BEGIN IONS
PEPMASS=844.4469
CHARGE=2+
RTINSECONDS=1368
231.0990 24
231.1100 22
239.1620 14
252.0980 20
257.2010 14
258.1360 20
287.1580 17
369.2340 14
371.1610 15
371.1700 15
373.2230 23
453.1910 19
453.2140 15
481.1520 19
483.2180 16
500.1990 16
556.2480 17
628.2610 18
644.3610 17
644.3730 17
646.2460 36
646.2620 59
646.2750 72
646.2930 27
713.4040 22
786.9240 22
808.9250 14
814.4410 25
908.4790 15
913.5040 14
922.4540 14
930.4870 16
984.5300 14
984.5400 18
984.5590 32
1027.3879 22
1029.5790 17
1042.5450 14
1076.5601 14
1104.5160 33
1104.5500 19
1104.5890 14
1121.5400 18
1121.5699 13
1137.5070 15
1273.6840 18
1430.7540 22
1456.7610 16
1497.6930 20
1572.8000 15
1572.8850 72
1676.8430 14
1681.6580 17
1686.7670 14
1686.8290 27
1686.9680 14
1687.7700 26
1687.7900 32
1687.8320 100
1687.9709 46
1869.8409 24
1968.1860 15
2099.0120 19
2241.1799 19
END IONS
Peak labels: 258.1360 [y3]; 713.4040 [y7]; 814.4410 [y8]; 913.5040 [y9]; 984.5400 [y10]; 644.3610 [y12 2+]; 1572.8850 [y15]; 786.9240 [y15 2+]; 1104.5160 [b10]; 1430.7540 [b13]; 1456.7610 [y14-NH3]
Candidate: DVGEFRAVTELGRPAA - almost certain, 99%
PTMs: none
Elemental formula: C73H118N22O24
Precursor error: +6.1 ppm
Intensity explained: 19%
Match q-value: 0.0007
Organism: Homo sapiens
Observed mass: 1686.879 Da

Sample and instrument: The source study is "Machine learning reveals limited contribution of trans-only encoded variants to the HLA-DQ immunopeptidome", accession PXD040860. Biological source: Homo sapiens. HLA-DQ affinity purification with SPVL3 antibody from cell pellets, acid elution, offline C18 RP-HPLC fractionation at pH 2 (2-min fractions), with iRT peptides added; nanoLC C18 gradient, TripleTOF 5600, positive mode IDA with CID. The sample: run type: fraction series; strain: IHW09075; material: HLA-homozygous B lymphoblastoid cells; medium: RPMI with 15% fetal bovine serum and sodium pyruvate; extract: HLA-DQ-bound peptides (SPVL3 antibody affinity eluate); fraction: RP-HPLC fraction 21. No protease step here; the peptides were measured undigested. Instrument = TripleTOF 5600.